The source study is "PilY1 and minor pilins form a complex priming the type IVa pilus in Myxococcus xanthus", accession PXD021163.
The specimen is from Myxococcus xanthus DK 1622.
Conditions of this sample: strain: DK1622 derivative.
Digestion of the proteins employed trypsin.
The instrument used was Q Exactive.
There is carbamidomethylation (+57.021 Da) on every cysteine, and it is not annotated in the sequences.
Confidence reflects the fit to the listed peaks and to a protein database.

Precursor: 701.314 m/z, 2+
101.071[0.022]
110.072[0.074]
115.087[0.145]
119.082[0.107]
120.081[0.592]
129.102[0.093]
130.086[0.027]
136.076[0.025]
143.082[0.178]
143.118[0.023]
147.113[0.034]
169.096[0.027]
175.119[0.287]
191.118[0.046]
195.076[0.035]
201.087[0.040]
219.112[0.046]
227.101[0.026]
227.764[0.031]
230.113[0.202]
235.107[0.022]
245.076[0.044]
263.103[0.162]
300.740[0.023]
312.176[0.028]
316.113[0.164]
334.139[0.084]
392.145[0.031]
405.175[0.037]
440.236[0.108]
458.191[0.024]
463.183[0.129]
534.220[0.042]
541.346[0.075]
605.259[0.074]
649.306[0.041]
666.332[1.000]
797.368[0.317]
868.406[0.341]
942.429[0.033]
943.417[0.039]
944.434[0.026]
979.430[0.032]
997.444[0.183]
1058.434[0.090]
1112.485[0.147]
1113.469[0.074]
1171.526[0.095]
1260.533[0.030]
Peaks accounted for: y1 = 175.119 | y2 = 312.176 | y3 = 440.236 | y5 = 666.332 | y6 = 797.368 | y7 = 868.406 | y8 = 997.444 | y9 = 1112.485 | b2 = 143.082 | b4 = 405.175 | b5 = 534.220 | b6 = 605.259 | y5-NH3 = 649.306 | y8-H2O = 979.430 | a2 = 115.087 | internal AF-CO = 191.118 | internal EA = 201.087 | internal AF = 219.112 | internal PE = 227.101 | internal FD-CO = 235.107 | internal DE = 245.076 | internal FD = 263.103 | internal DEA = 316.113 | internal AFD = 334.139 | internal FDE = 392.145 | internal AFDE = 463.183 | Imm-Q = 101.071 | Imm-H = 110.072 | Imm-F = 120.081
Ranked matches:
1) AAFDEAMPEQHR [99%]
Mods: none; Calculated mass: 1400.6143 Da; Explained intensity: 80%; Bond coverage: 9 of 11; Protein: Tryptophan halogenase (MXAN_1285, Q1DCT1); Order taken from the database: P8-E9